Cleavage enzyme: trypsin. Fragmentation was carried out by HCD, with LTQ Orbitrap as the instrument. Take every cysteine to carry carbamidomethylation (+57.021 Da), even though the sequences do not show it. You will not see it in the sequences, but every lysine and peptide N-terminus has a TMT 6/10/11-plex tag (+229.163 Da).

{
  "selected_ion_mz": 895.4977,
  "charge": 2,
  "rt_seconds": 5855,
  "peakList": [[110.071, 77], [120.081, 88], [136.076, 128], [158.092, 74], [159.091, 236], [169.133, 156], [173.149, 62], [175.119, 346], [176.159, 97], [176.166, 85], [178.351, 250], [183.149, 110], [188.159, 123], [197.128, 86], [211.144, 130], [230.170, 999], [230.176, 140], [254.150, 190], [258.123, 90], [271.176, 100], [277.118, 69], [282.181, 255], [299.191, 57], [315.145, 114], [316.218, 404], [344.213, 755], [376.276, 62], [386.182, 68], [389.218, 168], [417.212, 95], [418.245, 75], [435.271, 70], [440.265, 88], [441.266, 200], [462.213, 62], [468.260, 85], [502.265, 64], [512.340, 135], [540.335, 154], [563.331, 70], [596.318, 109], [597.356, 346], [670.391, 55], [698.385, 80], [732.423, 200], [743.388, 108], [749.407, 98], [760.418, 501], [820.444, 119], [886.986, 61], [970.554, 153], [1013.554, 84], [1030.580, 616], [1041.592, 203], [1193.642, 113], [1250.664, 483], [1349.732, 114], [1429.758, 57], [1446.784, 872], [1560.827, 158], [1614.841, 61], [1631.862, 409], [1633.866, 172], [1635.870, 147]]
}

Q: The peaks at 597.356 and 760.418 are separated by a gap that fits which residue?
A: They sit 163.062 apart, and that matches tyrosine (Y) (residue mass 163.063).

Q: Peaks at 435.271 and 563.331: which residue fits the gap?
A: The step is 128.060; glutamine (Q) has residue mass 128.059 and matches it.

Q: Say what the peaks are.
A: 120.081 F immonium, 136.076 Y immonium, 158.092 y1-NH3, 159.091 W immonium, 169.133 int(PV-CO), 175.119 y1, 183.149 int(PL-CO), 197.128 int(PV), 211.144 int(PL), 230.170 whole tag, 254.150 int(PVG), 258.123 int(AW), 271.176 y2-NH3, 282.181 int(PLA), 315.145 int(WQ), 316.218 a1, 344.213 b1, 386.182 int(AWQ), 389.218 int(QFL), 417.212 int(PVGY), 418.245 y3-NH3, 435.271 y3, 441.266 b2, 462.213 int(WQF), 468.260 int(PLAW), 512.340 a3, 540.335 b3, 563.331 y4, 596.318 int(PLAWQ), 597.356 b4, 732.423 a5, 743.388 b5-NH3, 749.407 y5, 760.418 b5, 820.444 y6, 886.986 p-NH3^2, 970.554 b7, 1013.554 y8-NH3, 1030.580 y8, 1041.592 b8, 1193.642 y9, 1250.664 y10, 1349.732 y11, 1429.758 y12-NH3, 1446.784 y12

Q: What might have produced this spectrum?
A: NPVGYPLAWQFLR
Match confidence: very strong

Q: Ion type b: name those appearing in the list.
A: b1, b2, b3, b4, b5, b7 and b8.

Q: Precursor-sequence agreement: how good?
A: Error in ppm: -3.9 (calculated m/z 895.5012).